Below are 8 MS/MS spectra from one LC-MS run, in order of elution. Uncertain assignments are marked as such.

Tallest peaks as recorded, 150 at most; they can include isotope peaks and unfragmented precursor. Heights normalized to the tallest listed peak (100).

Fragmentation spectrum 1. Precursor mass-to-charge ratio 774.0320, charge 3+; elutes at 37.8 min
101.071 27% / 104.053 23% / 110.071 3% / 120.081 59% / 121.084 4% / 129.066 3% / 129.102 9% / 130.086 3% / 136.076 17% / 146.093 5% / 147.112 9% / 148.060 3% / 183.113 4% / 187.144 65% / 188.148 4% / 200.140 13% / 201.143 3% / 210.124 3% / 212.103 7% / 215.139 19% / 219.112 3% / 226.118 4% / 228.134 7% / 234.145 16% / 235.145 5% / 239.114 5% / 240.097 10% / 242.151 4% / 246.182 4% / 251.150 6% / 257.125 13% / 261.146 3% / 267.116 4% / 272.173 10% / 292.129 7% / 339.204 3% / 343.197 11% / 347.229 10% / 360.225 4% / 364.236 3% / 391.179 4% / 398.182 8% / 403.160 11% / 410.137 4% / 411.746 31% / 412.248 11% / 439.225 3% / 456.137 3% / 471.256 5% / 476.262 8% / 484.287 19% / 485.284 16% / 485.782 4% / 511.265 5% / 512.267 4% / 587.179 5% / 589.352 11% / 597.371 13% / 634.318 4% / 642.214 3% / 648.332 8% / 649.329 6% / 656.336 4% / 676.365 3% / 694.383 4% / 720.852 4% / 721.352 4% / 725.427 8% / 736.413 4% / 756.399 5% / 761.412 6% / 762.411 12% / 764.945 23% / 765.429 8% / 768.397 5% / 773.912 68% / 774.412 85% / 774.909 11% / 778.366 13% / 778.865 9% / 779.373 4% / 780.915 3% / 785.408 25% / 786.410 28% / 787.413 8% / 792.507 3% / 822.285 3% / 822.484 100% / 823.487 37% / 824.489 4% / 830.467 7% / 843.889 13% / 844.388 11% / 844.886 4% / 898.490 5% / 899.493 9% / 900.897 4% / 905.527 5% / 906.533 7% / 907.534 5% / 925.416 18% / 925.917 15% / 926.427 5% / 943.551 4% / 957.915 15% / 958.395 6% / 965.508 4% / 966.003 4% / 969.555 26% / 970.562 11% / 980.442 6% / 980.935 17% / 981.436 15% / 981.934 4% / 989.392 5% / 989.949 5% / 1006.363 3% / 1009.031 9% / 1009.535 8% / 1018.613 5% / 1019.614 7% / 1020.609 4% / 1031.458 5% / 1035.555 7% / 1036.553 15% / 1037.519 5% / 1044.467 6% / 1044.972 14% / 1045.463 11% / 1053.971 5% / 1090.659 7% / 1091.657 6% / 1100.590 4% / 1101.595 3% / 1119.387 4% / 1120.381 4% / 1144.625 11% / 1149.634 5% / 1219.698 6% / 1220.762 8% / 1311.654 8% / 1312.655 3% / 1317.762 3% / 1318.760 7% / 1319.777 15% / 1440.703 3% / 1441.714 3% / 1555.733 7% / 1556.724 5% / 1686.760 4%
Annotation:
| m/z | ion |
|---|---|
| 822.484 | y7 |
| 187.144 | a2 |
| 120.081 | Imm-F |
| 823.487 | y7 isotope |
| 411.746 | y7^2+ |
| 101.071 | Imm-Q |
| 969.555 | y8 |
| 104.053 | Imm-M |
| 215.139 | b2 |
| 484.287 | y4 |
| 925.416 | y16^2+ |
| 980.935 | y17-NH3^2+ |
| 136.076 | Imm-Y |
| 485.284 | y8^2+ |
| 234.145 | y2 |
| 925.917 | y16^2+ isotope |
| 981.436 | y17-NH3^2+ isotope |
| 1044.972 | y18-NH3^2+ |
| 257.125 | internal QQ |
| 843.889 | y15^2+ |
| 778.366 | y14^2+ |
| 597.371 | y5 |
| 970.562 | y8 isotope |
| 343.197 | b3 |
| 844.388 | y15^2+ isotope |
| 412.248 | y7^2+ isotope |
| 347.229 | y3 |
| 129.102 | y1-H2O |
| 778.865 | y14^2+ isotope |
| 147.112 | y1 |
| 476.262 | internal PQLH |
| 725.427 | y6 |
| 1311.654 | y12 |
| 1555.733 | y14 |
| 292.129 | internal QY |
| 980.442 | y17-H2O^2+ |
| 251.150 | internal LH |
| 1044.467 | y18-H2O^2+ |
| 471.256 | b4 |
| 1556.724 | y14 isotope |
| 926.427 | y16^2+ 2nd isotope |
| 844.886 | y15^2+ 2nd isotope |
| 242.151 | internal LQ |
| 121.084 | Imm-F isotope |
| 188.148 | a2 isotope |
| 720.852 | y13^2+ |
| 410.137 | internal YMD |
| 824.489 | y7 2nd isotope |
| 485.782 | y8^2+ isotope |
| 721.352 | y13^2+ isotope |
| 634.318 | b5 |
| 226.118 | internal PQ |
| 656.336 | y12^2+ |
| 981.934 | y17-NH3^2+ 2nd isotope |
| 1686.760 | y15 |
| 779.373 | y14^2+ 2nd isotope |
| 1100.590 | y9 |
| 1440.703 | y13 |
| 339.204 | internal PQL |
| 130.086 | y1-NH3 |
| 110.071 | Imm-H |
| 1101.595 | y9 isotope |
| 364.236 | internal LHI |
| 1441.714 | y13 isotope |
| 1312.655 | y12 isotope |
Match: TLQQYMDEN[Ammonia-loss]GGMFPQLHISK
Match confidence: favoured

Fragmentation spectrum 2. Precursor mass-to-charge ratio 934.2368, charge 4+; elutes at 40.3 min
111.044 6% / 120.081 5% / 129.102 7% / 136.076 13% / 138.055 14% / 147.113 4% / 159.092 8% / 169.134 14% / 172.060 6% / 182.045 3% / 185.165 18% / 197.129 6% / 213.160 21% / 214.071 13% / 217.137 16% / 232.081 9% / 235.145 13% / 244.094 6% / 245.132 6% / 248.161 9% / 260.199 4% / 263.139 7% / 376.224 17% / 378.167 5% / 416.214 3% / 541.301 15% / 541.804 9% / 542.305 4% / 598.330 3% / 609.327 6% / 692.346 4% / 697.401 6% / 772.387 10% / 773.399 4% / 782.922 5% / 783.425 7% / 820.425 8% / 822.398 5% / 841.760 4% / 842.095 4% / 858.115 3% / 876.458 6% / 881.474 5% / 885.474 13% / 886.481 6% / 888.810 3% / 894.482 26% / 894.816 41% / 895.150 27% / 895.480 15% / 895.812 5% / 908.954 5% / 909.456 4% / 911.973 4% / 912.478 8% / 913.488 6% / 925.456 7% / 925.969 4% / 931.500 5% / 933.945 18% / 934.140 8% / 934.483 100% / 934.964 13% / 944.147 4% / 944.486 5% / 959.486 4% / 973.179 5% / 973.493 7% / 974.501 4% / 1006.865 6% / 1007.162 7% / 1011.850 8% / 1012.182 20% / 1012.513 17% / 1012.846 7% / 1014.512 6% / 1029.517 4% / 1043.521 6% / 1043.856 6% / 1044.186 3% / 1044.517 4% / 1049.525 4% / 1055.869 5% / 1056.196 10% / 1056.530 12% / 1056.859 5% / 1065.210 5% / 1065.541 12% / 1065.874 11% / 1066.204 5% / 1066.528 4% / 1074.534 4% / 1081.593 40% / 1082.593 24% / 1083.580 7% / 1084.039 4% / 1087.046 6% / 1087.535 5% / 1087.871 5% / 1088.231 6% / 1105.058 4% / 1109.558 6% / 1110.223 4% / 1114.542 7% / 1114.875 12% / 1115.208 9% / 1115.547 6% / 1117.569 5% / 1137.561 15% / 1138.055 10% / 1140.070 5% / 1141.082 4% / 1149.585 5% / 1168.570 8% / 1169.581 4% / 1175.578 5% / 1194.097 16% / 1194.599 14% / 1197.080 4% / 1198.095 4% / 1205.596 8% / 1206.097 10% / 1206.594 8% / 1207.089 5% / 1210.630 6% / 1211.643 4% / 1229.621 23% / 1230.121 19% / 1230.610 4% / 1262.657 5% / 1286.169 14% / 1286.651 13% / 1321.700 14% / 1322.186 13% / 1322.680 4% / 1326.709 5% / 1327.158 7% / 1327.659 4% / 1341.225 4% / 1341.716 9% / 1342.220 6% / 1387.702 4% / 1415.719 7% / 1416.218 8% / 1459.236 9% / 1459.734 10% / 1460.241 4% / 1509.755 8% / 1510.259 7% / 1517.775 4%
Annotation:
| m/z | ion |
|---|---|
| 1081.593 | y9 |
| 1082.593 | y9 isotope |
| 376.224 | internal VLY |
| 217.137 | a2 |
| 541.301 | y9^2+ |
| 885.474 | y7 |
| 136.076 | Imm-Y |
| 1206.097 | b22^2+ isotope |
| 772.387 | y6 |
| 541.804 | y9^2+ isotope |
| 1205.596 | b22^2+ |
| 1416.218 | b26-H2O^2+ isotope |
| 1206.594 | b22^2+ 2nd isotope |
| 129.102 | y1-H2O |
| 1415.719 | b26-H2O^2+ |
| 245.132 | b2 |
| 609.327 | y5 |
| 886.481 | y7 isotope |
| 1210.630 | y10 |
| 1140.070 | b21-NH3^2+ |
| 120.081 | Imm-F |
| 1207.089 | b22^2+ 3rd isotope |
| 260.199 | y2 |
| 147.113 | y1 |
| 1105.058 | b20^2+ |
| 842.095 | b23^3+ isotope |
| 841.760 | b23^3+ |
| 1211.643 | y10 isotope |
| 542.305 | y9^2+ 2nd isotope |
| 416.214 | internal STNI |
Match: IMSTNIVADEKLPVHEAVM[Oxidation]NSNLEPVLYSFDIK at M+1
Match confidence: favoured
Other candidates: IMSTNIVADEKLPVH[Oxidation]EAVMNSNLEPVLYSFDIK at M+1 (outside chance)
The fragments leave the site open.
Taxon: Cellulophaga lytica

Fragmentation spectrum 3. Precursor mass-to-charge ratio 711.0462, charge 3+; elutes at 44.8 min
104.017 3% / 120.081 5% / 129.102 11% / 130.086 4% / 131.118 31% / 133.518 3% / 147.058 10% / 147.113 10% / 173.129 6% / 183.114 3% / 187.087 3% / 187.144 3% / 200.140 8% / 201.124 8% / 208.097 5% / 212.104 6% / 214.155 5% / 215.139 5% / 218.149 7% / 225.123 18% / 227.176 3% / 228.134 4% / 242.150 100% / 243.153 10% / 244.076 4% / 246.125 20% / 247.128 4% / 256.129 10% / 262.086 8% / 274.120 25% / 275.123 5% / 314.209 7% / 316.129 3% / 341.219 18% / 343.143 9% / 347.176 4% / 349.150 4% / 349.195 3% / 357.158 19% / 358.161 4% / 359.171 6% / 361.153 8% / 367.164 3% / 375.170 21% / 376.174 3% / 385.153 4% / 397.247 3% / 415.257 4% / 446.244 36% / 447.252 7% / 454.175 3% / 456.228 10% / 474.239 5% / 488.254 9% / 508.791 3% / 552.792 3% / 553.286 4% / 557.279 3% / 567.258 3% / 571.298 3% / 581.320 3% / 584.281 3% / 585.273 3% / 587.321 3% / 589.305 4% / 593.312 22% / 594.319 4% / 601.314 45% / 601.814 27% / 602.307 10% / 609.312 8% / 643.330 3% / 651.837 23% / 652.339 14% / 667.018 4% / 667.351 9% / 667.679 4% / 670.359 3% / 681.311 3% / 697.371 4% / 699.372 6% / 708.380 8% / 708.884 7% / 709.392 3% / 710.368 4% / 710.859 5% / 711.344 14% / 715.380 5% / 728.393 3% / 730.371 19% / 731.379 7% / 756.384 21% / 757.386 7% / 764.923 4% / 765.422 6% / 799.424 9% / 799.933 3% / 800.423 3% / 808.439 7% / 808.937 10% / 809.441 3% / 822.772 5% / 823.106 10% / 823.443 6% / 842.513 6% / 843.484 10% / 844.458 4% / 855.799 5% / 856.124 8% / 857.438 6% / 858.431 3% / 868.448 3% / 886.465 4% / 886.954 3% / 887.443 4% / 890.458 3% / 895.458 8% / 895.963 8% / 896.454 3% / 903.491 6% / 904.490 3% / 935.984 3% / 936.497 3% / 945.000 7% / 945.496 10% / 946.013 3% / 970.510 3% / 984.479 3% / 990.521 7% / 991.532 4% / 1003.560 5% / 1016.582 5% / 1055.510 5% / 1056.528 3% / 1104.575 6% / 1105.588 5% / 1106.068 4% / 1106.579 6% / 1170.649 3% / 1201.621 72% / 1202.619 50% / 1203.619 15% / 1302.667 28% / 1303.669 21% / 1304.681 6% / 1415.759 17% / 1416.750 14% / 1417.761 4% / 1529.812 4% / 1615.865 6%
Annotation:
| m/z | ion |
|---|---|
| 242.150 | b2 |
| 1201.621 | y10 |
| 1202.619 | y10 isotope |
| 601.314 | y10^2+ |
| 446.244 | y4 |
| 1302.667 | y11 |
| 601.814 | y10^2+ isotope |
| 274.120 | internal VC[+71.0371] |
| 651.837 | y11^2+ |
| 593.312 | y5 |
| 1303.669 | y11 isotope |
| 756.384 | internal PNFLHF |
| 375.170 | internal C[+71.0371]SI |
| 246.125 | internal VC[+71.0371]-CO |
| 357.158 | internal C[+71.0371]SI-H2O |
| 730.371 | y6 |
| 225.123 | b2-NH3 |
| 341.219 | b3 |
| 1415.759 | y12 |
| 1203.619 | y10 2nd isotope |
| 652.339 | y11^2+ isotope |
| 129.102 | y1-H2O |
| 243.153 | b2 isotope |
| 945.496 | y16^2+ isotope |
| 808.937 | y14^2+ isotope |
| 147.113 | y1 |
| 799.424 | y14-H2O^2+ |
| 488.254 | internal C[+71.0371]SIL |
| 343.143 | internal VC[+71.0371]S-H2O |
| 708.380 | y12^2+ |
| 200.140 | y2-H2O |
| 609.312 | internal PNFLH |
| 262.086 | internal C[+71.0371]S |
| 201.124 | y2-NH3 |
| 895.458 | y15^2+ |
| 361.153 | internal VC[+71.0371]S |
| 895.963 | y15^2+ isotope |
| 218.149 | y2 |
| 945.000 | y16^2+ |
| 990.521 | y8 |
| 757.386 | internal PNFLHF isotope |
| 314.209 | internal SIL |
| 731.379 | y6 isotope |
| 708.884 | y12^2+ isotope |
| 808.439 | y14^2+ |
| 1304.681 | y11 2nd isotope |
| 699.372 | y12-H2O^2+ |
| 359.171 | internal PNF |
| 212.104 | internal PN |
| 765.422 | y13^2+ isotope |
| 1615.865 | y14 |
| 1104.575 | y9 |
| 215.139 | internal LT |
| 1105.588 | y9 isotope |
| 275.123 | internal VC[+71.0371] isotope |
| 214.155 | a2 |
| 715.380 | b6 |
| 474.239 | internal VC[+71.0371]SI |
| 120.081 | Imm-F |
| 244.076 | internal C[+71.0371]S-H2O |
| 415.257 | internal SILT |
| 764.923 | y13^2+ |
| 886.465 | y15-H2O^2+ |
| 697.371 | b6-H2O |
| 247.128 | internal VC[+71.0371]-CO isotope |
| 228.134 | internal QV |
| 991.532 | y8 isotope |
| 594.319 | y5 isotope |
| 358.161 | internal C[+71.0371]SI-H2O isotope |
| 130.086 | y1-NH3 |
| 809.441 | y14^2+ 2nd isotope |
| 935.984 | y16-H2O^2+ |
| 886.954 | y15-NH3^2+ |
| 227.176 | internal IL |
| 709.392 | y12^2+ 2nd isotope |
| 349.195 | y3 |
| 584.281 | b5-H2O |
| 187.144 | internal LT-CO |
| 643.330 | y11-NH3^2+ |
| 376.174 | internal C[+71.0371]SI isotope |
| 585.273 | b5-NH3 |
| 552.792 | y9^2+ |
Match: IQVC[+71.0371]SILTPNFLHFPMAK at M+1
Match confidence: probable
Taxon: Cellulophaga lytica

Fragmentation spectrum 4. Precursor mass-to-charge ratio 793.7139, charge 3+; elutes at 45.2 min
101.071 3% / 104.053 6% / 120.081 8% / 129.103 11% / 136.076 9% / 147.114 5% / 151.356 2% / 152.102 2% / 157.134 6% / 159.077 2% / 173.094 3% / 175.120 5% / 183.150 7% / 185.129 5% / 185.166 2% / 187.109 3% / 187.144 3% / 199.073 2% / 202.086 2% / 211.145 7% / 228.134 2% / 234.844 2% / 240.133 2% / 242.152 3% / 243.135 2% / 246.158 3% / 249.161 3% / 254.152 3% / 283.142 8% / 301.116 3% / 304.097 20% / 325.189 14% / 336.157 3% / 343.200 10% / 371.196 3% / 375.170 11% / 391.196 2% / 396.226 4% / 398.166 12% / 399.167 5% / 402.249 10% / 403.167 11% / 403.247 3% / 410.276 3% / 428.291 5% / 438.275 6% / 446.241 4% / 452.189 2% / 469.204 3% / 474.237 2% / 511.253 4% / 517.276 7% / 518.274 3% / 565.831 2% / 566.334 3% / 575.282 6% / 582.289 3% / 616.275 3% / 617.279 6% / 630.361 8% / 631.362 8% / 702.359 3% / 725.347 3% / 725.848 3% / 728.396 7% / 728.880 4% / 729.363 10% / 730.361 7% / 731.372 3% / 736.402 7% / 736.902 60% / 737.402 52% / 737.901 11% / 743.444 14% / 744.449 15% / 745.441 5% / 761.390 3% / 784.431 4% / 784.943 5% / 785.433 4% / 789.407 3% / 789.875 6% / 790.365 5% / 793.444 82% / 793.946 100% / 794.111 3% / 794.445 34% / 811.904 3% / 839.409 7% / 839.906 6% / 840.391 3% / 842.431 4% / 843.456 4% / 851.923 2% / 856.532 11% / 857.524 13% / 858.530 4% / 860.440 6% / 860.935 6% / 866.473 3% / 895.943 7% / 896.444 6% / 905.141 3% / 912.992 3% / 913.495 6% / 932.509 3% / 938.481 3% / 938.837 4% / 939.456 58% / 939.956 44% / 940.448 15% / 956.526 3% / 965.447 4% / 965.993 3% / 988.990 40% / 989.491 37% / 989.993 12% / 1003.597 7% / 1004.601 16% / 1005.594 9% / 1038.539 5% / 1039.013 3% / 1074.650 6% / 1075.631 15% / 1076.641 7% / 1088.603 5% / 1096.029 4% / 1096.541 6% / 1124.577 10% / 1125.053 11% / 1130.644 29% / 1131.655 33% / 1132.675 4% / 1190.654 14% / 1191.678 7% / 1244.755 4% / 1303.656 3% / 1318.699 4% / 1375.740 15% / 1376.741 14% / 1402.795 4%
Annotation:
| m/z | ion |
|---|---|
| 939.456 | y16^2+ |
| 939.956 | y16^2+ isotope |
| 988.990 | y17^2+ |
| 989.491 | y17^2+ isotope |
| 304.097 | b3 |
| 989.993 | y17^2+ 2nd isotope |
| 403.167 | b4 |
| 375.170 | a4 |
| 120.081 | Imm-F |
| 895.943 | y15^2+ |
| 839.409 | y14^2+ |
| 839.906 | y14^2+ isotope |
| 575.282 | y5 |
| 789.875 | y13^2+ |
| 896.444 | y15^2+ isotope |
| 104.053 | Imm-M |
| 1038.539 | y18^2+ |
| 175.120 | y1 |
| 965.447 | y8 |
| 1096.029 | y19^2+ |
| 446.241 | y4 |
| 725.347 | y12^2+ |
| 702.359 | b7 |
| 371.196 | internal GDVV |
| 725.848 | y12^2+ isotope |
| 246.158 | y2 |
| 101.071 | Imm-Q |
Match: MGDVVSLVERAQEQFDEAEAR
Match confidence: secure
Elemental formula: C99H159N29O37S | Share of listed intensity explained: 25% | Taxon: Cellulophaga lytica | Order taken from the database: M1-G2, R10-E13, Q14-D16, A18-E19

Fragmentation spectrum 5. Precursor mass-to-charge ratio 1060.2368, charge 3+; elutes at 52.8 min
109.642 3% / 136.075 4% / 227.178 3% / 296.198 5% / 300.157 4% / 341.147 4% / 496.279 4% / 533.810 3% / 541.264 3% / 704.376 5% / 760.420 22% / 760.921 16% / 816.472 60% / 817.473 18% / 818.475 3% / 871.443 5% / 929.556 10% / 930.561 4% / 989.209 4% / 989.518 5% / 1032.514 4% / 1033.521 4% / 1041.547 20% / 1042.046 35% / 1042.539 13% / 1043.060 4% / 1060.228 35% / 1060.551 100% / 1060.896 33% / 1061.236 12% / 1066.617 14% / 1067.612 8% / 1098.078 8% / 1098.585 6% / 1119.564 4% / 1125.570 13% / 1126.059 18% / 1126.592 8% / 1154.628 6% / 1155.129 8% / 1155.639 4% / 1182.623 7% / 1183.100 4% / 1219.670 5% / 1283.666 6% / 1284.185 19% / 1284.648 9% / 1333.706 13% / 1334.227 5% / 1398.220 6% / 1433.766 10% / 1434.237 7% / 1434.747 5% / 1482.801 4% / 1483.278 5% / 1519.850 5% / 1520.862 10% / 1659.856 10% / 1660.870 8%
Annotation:
| m/z | ion |
|---|---|
| 816.472 | y7 |
| 1042.046 | y19^2+ isotope |
| 1060.228 | p^3+ |
| 760.420 | y13^2+ |
| 1041.547 | y19^2+ |
| 817.473 | y7 isotope |
| 760.921 | y13^2+ isotope |
| 1066.617 | y9 |
| 1042.539 | y19^2+ 2nd isotope |
| 1125.570 | b21^2+ |
| 929.556 | y8 |
| 1659.856 | b16 |
| 1520.862 | y13 isotope |
| 1155.129 | y21^2+ isotope |
| 1067.612 | y9 isotope |
| 1660.870 | b16 isotope |
| 1098.078 | y20^2+ |
| 1098.585 | y20^2+ isotope |
| 1154.628 | y21^2+ |
| 1283.666 | y23^2+ |
| 296.198 | b3-H2O |
| 871.443 | b8 |
| 1519.850 | y13 |
| 704.376 | internal PNEIHI |
| 300.157 | internal VAE |
| 1482.801 | y27^2+ |
| 496.279 | b5-H2O |
| 341.147 | internal PNE |
| 1155.639 | y21^2+ 2nd isotope |
| 930.561 | y8 isotope |
| 227.178 | internal LL |
| 818.475 | y7 2nd isotope |
| 533.810 | y9^2+ |
Match: ITVAEVEELLPAGSLDPNEIHIPGIFVQR plus a sodium ion in place of a proton (+21.982 Da), site not determined
Match confidence: uncertain

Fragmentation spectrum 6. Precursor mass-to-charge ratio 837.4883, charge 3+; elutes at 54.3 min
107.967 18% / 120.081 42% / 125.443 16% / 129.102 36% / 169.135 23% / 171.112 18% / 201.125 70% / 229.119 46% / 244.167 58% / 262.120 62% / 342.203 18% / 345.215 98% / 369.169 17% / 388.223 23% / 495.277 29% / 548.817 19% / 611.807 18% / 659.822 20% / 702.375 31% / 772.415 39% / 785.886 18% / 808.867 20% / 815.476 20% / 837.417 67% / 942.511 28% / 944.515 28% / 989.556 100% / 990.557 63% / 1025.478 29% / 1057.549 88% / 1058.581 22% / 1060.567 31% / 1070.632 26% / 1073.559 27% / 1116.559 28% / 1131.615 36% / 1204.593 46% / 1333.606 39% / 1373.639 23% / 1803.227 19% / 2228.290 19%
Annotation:
| m/z | ion |
|---|---|
| 989.556 | y9 |
| 990.557 | y9 isotope |
| 244.167 | y2 |
| 120.081 | Imm-F |
| 129.102 | y1-H2O |
| 1131.615 | y11 |
| 1060.567 | y10 |
| 495.277 | y9^2+ |
| 1070.632 | b10 |
| 388.223 | y4 |
| 171.112 | b2 |
Match: VAPFVKDLSLPVIAAPMFLISGPK
Match confidence: probable
Elemental formula: C121H196N26O29S | Share of listed intensity explained: 31% | Taxon: Cellulophaga lytica | Order taken from the database: V1-A2, P3-L10, P11-I13, P16-I20, S21-G22, P23-K24

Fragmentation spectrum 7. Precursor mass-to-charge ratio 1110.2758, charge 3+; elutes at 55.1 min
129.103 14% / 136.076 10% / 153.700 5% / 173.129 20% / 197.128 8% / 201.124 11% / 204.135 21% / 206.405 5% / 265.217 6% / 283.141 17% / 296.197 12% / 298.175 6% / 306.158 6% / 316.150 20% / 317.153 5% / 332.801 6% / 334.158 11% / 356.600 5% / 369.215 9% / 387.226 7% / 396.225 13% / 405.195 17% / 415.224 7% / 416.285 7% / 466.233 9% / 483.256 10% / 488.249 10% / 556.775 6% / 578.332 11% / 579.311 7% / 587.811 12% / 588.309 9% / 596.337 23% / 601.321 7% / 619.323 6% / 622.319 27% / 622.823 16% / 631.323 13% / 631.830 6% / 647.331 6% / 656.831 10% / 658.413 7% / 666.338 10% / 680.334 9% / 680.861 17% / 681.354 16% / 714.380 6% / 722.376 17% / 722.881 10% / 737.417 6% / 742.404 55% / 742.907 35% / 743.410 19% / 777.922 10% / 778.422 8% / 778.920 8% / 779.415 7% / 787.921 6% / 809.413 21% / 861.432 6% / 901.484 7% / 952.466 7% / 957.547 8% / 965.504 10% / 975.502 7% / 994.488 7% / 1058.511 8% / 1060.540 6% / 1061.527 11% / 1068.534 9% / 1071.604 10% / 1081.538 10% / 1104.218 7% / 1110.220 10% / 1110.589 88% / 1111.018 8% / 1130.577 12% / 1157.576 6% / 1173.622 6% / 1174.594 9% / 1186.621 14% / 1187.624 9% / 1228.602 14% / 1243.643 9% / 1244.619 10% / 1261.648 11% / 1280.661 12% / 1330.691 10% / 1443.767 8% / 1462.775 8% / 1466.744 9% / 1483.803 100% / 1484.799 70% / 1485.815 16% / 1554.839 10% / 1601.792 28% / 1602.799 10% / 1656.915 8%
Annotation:
| m/z | ion |
|---|---|
| 1483.803 | y14 |
| 1484.799 | y14 isotope |
| 742.404 | y14^2+ |
| 742.907 | y14^2+ isotope |
| 596.337 | b6 |
| 204.135 | y2 |
| 173.129 | a2 |
| 316.150 | internal SLD |
| 743.410 | y14^2+ 2nd isotope |
| 283.141 | internal PAN |
| 1485.815 | y14 2nd isotope |
| 129.103 | y1-H2O |
| 1186.621 | y11 |
| 396.225 | internal LPAN |
| 1061.527 | b10 |
| 1261.648 | b12 |
| 201.124 | b2 |
| 578.332 | b6-H2O |
| 1244.619 | b12-NH3 |
| 136.076 | Imm-Y |
| 666.338 | b7-NH3 |
| 777.922 | y15^2+ |
| 1554.839 | y15 |
| 483.256 | b5 |
| 1071.604 | y10 |
| 1243.643 | b12-H2O |
| 1174.594 | b11 |
| 466.233 | b5-NH3 |
| 369.215 | b4 |
| 1187.624 | y11 isotope |
| 1443.767 | b14-H2O |
| 778.920 | y15^2+ 2nd isotope |
| 778.422 | y15^2+ isotope |
| 416.285 | y4 |
| 658.413 | y6 |
| 579.311 | b6-NH3 |
| 387.226 | internal SSLV |
| 1157.576 | b11-NH3 |
| 298.175 | b3 |
| 317.153 | internal SLD isotope |
Match: SLPANISSQYISSLVLTAPSLDNGLELELVGK
Match confidence: secure
Elemental formula: C148H246N36O50 | Share of listed intensity explained: 51% | Taxon: Cellulophaga lytica | Order taken from the database: S1-L2, S7-Y10, S13-T17, P19-L21, N23-E26, L27-E28, L29-V30, G31-K32

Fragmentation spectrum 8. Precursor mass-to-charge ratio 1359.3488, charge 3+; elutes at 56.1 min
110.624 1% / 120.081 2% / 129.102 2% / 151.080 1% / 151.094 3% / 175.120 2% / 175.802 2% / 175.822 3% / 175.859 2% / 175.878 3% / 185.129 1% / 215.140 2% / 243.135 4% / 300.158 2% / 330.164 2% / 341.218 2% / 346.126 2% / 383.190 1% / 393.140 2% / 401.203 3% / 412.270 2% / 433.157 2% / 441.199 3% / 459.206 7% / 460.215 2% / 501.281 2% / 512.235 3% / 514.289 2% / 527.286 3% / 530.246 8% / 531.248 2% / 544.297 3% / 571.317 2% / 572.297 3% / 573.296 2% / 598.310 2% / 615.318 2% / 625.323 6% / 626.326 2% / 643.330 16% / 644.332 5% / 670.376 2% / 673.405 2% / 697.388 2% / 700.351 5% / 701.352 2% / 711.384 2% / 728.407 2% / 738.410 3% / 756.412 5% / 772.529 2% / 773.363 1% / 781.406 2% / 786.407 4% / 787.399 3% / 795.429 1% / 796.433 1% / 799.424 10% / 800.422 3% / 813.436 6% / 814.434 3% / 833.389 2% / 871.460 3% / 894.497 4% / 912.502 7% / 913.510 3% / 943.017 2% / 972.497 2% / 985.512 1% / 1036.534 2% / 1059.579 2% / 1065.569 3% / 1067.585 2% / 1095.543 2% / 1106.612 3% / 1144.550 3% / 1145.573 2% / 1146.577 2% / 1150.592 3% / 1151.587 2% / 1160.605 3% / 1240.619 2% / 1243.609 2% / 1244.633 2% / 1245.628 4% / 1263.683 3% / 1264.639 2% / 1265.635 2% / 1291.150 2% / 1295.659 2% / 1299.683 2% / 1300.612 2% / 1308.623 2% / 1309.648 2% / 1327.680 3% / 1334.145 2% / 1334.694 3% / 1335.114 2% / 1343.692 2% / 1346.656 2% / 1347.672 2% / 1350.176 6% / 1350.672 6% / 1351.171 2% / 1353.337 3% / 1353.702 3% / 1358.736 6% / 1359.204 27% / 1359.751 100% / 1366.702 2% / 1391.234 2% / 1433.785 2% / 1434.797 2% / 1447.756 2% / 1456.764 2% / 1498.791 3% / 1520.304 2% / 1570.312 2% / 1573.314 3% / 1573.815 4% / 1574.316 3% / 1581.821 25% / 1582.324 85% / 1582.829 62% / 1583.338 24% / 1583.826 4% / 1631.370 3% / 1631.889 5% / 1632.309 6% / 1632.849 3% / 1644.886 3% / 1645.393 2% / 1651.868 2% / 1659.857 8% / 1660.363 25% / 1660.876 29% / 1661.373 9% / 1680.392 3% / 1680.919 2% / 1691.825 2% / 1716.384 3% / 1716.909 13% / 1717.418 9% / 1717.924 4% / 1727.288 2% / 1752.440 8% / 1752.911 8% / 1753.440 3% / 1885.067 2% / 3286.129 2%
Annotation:
| m/z | ion |
|---|---|
| 1659.857 | y16 |
| 894.497 | y17^2+ |
| 572.297 | y5-H2O |
| 1353.337 | p-NH3^3+ |
| 1160.605 | y11 |
| 1327.680 | y24^2+ |
| 1308.623 | b11 |
| 129.102 | y1-H2O |
| 1346.656 | y13 |
| 433.157 | b4 |
| 1691.825 | y30^2+ |
| 1059.579 | y10 |
| 573.296 | y5-H2O isotope |
| 120.081 | Imm-F |
| 985.512 | y9-NH3 |
Match: TTDDLFLMEIEIHDNEEELKSLLADTGAVEINISEK at M+1
Match confidence: uncertain

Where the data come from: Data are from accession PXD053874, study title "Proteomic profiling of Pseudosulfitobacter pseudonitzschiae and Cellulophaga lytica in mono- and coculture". The study's record names Cellulophaga lytica and Pseudosulfitobacter pseudonitzschiae. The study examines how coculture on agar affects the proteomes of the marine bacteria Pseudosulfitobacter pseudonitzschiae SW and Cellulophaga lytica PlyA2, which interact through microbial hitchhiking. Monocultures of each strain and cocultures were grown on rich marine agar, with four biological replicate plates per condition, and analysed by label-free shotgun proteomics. Peptides were produced with trypsin as the protease. Peptides were fragmented with HCD and the spectra were recorded on Orbitrap Exploris 480.